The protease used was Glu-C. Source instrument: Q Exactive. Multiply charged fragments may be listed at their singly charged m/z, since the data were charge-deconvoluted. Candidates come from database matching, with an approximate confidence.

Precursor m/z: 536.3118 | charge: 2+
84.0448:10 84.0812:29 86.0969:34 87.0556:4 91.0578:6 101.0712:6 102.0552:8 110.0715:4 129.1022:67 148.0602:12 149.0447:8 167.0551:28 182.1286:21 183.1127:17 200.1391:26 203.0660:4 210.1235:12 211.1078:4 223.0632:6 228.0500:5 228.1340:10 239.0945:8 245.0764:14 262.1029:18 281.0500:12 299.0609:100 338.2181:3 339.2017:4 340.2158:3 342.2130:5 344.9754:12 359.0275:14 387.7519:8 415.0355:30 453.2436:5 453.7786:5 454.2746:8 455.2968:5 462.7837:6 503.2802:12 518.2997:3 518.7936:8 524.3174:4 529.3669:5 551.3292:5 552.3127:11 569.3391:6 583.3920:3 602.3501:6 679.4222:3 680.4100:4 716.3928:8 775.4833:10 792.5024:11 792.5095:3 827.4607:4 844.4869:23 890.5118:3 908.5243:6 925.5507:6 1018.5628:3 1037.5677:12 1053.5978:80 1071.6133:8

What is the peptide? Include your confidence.
QVKNVKLNE (99%)

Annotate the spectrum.
immonium E-H2O: 84.0448
immonium K-NH3: 84.0812
immonium L/I: 86.0969
immonium N: 87.0556
a1: 101.0712
immonium E: 102.0552
y1: 148.0602
a2: 200.1391
b2-H2O: 210.1235
b2-NH3: 211.1078
b2: 228.1340
y2-NH3: 245.0764
y2: 262.1029
b3-H2O: 338.2181
b3-NH3: 339.2017
b6-H2O^2: 340.2158
int(VKN): 342.2130
b4-NH3: 453.2436
b8-H2O^2: 453.7786
b8-NH3^2: 454.2746
int(NVKL): 455.2968
b8^2: 462.7837
y4: 503.2802
b5-H2O: 551.3292
b5-NH3: 552.3127
b5: 569.3391
y5: 602.3501
b6-H2O: 679.4222
b6-NH3: 680.4100
y6: 716.3928
b7-H2O: 792.5095
y7-NH3: 827.4607
y7: 844.4869
y8-H2O: 925.5507
precursor: 1071.6133

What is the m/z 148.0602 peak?
That peak, m/z 148.0602, is y1: the last residue (E), charge 1+.

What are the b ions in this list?
b2, b5 and b8.

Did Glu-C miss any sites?
Zero.

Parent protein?
Peptidyl-prolyl cis-trans isomerase FKBP3 (FKBP3, Q00688), residues 84 to 92.